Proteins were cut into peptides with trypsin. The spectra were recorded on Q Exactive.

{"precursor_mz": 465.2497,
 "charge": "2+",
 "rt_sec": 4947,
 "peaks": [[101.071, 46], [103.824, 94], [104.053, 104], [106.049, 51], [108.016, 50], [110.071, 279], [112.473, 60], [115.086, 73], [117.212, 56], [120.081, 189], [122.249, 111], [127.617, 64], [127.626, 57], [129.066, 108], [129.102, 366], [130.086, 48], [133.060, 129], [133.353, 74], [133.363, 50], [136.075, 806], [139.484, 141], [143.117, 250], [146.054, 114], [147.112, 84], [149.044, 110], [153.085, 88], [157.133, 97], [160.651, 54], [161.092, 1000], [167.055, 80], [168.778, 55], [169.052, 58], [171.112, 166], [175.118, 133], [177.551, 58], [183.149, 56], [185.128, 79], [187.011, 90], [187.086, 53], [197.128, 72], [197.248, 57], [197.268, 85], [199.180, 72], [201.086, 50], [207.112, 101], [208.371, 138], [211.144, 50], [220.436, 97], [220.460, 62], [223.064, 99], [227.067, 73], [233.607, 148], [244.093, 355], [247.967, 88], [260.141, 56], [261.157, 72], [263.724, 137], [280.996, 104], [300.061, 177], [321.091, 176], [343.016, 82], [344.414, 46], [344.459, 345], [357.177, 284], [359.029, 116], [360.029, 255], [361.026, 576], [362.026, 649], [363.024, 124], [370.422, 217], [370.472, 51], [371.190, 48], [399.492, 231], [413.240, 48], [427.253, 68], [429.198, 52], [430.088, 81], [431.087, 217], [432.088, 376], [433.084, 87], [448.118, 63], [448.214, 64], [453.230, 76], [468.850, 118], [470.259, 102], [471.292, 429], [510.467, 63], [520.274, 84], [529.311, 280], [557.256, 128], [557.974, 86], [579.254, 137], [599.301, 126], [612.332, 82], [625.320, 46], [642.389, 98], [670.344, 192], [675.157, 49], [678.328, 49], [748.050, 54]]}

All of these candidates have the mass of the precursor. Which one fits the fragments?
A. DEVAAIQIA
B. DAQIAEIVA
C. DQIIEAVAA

C, peptide DQIIEAVAA.

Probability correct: 99%
What each peak is: {"y2": 161.092, "b2": 244.093, "b3": 357.177, "b6": 670.344, "b5": 599.301, "b4": 470.259, "b4-NH3": 453.230, "b2-NH3": 227.067, "immonium Q": 101.071}